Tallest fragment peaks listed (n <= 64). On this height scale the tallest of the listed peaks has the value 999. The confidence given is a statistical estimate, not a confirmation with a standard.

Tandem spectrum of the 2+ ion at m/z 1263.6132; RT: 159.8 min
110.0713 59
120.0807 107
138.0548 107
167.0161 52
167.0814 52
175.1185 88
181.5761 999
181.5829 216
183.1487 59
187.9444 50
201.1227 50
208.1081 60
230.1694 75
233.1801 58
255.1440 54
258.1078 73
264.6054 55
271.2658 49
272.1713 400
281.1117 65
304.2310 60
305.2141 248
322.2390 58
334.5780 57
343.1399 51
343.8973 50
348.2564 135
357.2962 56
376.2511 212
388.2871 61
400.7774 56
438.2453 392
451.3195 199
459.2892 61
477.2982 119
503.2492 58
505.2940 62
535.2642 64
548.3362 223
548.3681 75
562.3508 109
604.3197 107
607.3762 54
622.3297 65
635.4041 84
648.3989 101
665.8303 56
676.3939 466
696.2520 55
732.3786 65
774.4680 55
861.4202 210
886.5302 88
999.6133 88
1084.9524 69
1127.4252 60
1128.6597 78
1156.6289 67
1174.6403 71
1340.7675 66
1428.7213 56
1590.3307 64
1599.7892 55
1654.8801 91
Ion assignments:
- 175.1185: y_1
- 255.1440: y_2-NH3
- 272.1713: y_2
- 305.2141: cleaved tag
- 348.2564: a_1
- 376.2511: b_1
- 438.2453: y_4-H3PO4
- 459.2892: b_2-H2O
- 477.2982: b_2
- 548.3362: b_3
- 648.3989: a_4
- 676.3939: b_4
- 886.5302: b_6
- 999.6133: b_7
- 1128.6597: b_8
Assignment: [TMTpro]-ATAQPIIEILDEQPS[Phospho]PS[Phospho]PR
ID confidence: secure
Alternatives: none
PTMs: a TMTpro tag on the N-terminus, phosphorylation on S15 and phosphorylation on S17
Monoisotopic mass: 2525.2140 Da
Explained intensity: 38%
Bonds covered: 9 of 18
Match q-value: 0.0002
Source protein: Sp110 nuclear body protein (Sp110, Q8BVK9)
Protein's organism: Mus musculus
Measured neutral mass: 2525.212 Da
Residues whose order the peaks leave open: P5-I6, I9-S17

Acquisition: Material from Mus musculus was analysed. Digestion enzyme: trypsin. Fragmentation by HCD; spectra measured on Orbitrap Eclipse.